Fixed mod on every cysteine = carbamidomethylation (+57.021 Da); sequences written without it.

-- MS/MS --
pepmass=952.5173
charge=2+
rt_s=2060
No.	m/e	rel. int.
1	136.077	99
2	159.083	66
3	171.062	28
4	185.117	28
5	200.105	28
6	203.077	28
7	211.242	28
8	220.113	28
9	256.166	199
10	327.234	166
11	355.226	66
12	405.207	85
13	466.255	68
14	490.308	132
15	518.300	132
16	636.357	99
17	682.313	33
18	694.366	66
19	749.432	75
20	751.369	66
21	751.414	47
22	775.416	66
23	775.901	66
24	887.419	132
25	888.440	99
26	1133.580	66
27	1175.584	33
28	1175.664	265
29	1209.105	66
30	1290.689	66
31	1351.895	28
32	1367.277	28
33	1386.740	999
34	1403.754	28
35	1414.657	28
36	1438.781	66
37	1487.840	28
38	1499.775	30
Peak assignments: y12 1386.740, y10 1175.664, b3 256.166, a5 490.308, b5 518.300, immonium Y 136.077, y5 636.357, y6 749.432, y13++ 775.416, b14 1438.781
Leading candidate: ALAVYPNPTDILGIYQR
Match confidence: probable
Modifications: none; Molecular formula: C88H138N22O25; Theoretical neutral mass: 1903.0203 Da; Precursor error: -0.2 ppm; Matched intensity: 58%; Cleavages seen: 7 of 16; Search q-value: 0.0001; Precursor neutral mass: 1903.020 Da; Order not shown by the fragments: A1-A3, P6-N7, P8-I11, G13-I14, Y15-R17

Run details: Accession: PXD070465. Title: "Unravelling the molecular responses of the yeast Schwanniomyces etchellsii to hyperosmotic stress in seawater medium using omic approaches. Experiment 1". Experimental condition: organism: Schwanniomyces etchellsii; strain: CECT 11406; material: yeast cells. Digestion protease: trypsin. The experiment used TripleTOF 6600+ as its mass spectrometer.